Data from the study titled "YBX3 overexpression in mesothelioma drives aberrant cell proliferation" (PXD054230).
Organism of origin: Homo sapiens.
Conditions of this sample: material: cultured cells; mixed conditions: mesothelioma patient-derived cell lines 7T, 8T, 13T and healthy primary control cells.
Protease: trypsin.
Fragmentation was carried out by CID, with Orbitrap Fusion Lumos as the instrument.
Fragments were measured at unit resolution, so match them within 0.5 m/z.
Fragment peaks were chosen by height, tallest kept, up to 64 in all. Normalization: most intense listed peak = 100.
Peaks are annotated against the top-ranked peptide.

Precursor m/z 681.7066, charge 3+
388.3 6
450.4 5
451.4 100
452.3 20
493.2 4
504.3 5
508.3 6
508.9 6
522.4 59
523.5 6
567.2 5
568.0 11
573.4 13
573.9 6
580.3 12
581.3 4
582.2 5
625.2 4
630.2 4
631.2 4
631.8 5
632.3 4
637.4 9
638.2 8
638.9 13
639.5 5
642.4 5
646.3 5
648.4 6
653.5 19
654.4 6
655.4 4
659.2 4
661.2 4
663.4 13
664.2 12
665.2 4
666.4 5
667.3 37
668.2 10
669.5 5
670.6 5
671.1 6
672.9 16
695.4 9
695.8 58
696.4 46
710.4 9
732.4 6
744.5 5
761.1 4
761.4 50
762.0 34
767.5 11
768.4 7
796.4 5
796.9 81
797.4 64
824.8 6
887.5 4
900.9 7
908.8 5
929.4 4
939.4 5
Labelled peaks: y1 +K(tmtpro) = 451.4, y2 +A = 522.4, y3 +M = 653.5, y4 +G = 710.4, y5 +G = 767.5, b5 = 887.5, b7++ +EE = 573.4, b8++ +M = 638.9, b9++ +G = 667.3, b10++ +G = 695.8, b11++ +M = 761.4, b12++ +A = 796.9, y1 13C = 452.3, y2 13C = 523.5, y3 13C = 654.4, y5 13C = 768.4
Best candidate: (tmtpro)-LINEIEEMGGMAK(tmtpro)
Assignment confidence: high, 99%
PTMs: a TMTpro tag on the N-terminus and a TMTpro tag on K13
Calculated monoisotopic mass: 2042.1037 Da
Error: -2.8 ppm
Matched intensity: 54%
Bond coverage: 7 of 12
Source protein: Methylmalonyl-CoA mutase, mitochondrial (MMUT, P22033)
Order not fixed by the main ion series: L1-I5